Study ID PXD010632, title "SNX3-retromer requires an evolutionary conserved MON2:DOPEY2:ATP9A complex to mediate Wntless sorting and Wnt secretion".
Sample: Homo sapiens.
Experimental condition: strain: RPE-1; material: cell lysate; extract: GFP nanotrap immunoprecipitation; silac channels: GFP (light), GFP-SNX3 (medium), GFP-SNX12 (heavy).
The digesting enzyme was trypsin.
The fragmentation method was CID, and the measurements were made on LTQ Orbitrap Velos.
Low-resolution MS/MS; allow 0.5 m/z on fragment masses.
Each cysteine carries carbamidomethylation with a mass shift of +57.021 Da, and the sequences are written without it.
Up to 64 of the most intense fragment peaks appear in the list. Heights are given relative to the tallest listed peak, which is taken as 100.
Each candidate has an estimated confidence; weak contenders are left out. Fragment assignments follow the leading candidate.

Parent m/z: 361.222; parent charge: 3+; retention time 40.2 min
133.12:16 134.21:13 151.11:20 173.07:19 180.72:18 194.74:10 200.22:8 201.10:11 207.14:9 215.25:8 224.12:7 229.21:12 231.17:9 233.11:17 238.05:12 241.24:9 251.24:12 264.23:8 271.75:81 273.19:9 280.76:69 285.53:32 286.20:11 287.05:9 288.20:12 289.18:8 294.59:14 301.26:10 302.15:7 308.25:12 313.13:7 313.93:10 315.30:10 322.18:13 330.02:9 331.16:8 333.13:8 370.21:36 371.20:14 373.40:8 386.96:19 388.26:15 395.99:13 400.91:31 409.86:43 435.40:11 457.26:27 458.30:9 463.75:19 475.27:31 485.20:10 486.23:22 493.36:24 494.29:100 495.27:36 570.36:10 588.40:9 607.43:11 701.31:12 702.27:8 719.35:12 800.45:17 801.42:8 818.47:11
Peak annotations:
151.11 y1+
264.23 y2+
494.29 y4+
607.43 y5+
251.24 b2+
388.26 b3+
194.74 b3++
475.27 b4+
238.05 b4++
588.40 b5+
294.59 b5++
719.35 b6+
818.47 b7+
409.86 b7++
233.11 b2-H2O+
370.21 b3-H2O+
400.91 b7-H2O++
457.26 b8-H2O++ or b4-H2O+
495.27 y4+ 13C
Plausible peptides:
  HLHSIMVLK(+4.03) | 99%
Modifications: a SILAC label on K9 | Calculated mass: 1080.6416 Da | Intensity explained: 41% | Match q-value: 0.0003 | Measured neutral mass: 1080.644 Da | Order not shown by the fragments: H1-L2